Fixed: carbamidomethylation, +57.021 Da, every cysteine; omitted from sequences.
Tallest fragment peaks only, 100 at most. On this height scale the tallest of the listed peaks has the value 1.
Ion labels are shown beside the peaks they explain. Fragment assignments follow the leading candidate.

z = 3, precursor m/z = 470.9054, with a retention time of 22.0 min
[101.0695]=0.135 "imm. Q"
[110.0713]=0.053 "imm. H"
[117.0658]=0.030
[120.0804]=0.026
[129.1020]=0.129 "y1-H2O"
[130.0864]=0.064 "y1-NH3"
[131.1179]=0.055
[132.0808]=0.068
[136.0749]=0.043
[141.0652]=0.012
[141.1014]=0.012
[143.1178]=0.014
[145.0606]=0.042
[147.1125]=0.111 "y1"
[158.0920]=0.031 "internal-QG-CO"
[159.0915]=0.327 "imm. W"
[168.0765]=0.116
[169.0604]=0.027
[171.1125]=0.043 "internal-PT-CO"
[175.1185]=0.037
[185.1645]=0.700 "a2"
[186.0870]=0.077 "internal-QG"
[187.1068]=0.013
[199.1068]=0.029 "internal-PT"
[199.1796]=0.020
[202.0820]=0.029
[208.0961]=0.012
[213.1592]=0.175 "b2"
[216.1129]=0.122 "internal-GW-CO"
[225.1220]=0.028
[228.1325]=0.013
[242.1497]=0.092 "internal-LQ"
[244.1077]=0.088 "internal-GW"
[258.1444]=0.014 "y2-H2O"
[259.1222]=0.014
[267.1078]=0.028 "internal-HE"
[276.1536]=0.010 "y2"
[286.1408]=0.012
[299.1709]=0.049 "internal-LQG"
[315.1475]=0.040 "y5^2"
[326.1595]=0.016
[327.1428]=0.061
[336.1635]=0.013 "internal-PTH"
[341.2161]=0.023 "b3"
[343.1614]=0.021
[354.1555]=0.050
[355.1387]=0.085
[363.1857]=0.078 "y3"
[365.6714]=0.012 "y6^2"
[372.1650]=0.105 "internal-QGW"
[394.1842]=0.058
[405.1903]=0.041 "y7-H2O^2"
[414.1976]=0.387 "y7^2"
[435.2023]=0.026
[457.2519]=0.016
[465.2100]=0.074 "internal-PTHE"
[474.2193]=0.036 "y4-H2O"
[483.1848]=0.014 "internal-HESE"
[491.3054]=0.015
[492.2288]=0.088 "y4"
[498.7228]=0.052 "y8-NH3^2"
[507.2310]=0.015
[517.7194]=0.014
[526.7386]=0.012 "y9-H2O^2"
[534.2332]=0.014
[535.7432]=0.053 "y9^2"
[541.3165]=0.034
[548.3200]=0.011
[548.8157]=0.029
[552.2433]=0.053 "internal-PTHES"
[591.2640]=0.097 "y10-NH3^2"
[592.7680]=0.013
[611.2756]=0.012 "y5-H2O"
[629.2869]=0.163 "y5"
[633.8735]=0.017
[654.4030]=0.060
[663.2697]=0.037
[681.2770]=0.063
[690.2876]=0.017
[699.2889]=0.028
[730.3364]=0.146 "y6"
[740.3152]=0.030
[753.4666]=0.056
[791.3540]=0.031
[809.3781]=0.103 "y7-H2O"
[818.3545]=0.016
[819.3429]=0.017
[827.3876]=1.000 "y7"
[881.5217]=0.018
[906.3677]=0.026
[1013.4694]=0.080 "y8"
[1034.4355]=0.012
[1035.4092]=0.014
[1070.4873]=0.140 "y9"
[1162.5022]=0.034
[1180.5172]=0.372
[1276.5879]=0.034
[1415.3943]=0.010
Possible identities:
1) VLQGWPTHESEK (confidence 0.99)
Formula: C63H95N17O20
Calculated mass: 1409.6939 Da
Backbone bonds with an ion: 10 of 11
Protein's organism: Sordaria macrospora
Precursor neutral mass: 1409.694 Da
Likely also present: SGGLDVQVITHKR (3+), giving 145.0606 is b2, 175.1185 is y1, 202.0820 is b3, 541.3165 is y4, 654.4030 is y5, 753.4666 is y6

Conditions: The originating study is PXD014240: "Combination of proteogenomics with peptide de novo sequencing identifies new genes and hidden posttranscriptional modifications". Taxonomy: Sordaria macrospora. The sample: strain: R19027 (wild type); genotype: wild type; genome: PRJNA391581; material: mycelium; time: 7 days; medium: BMM liquid medium; method: trypsin digestion, pH 8. The digest was prepared with trypsin.